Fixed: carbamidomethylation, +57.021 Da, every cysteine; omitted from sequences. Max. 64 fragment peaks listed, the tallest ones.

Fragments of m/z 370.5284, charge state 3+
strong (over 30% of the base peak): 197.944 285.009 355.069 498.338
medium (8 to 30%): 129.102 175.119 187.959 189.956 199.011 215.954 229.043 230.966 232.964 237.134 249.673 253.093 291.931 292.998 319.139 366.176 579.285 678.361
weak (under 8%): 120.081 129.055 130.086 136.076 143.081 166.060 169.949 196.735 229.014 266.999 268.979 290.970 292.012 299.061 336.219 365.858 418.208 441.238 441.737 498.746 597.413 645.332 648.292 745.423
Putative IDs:
- LDHVNIVHY (confidence 90%)
Mods: none; Chemical formula: C51H76N14O14; Monoisotopic mass: 1108.5665 Da; Matched intensity: 10%; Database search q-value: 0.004; Protein's organism: Homo sapiens; Measured neutral mass: 1108.563 Da; Termini: one end was not made by the enzyme
Annotation: 319.139 (y2); 579.285 (b5); 366.176 (b3); 136.076 (Y immonium); 418.208 (y3); 498.746 (y8++); 645.332 (y5)

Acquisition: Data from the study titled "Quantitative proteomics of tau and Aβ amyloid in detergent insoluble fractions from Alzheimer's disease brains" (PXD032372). The origin of the sample is Homo sapiens. Conditions of this sample: material: frontal cortex; clinical group: Alzheimer's disease. Protein digestion was performed with trypsin. MS instrument: Orbitrap Eclipse | fragmentation: HCD.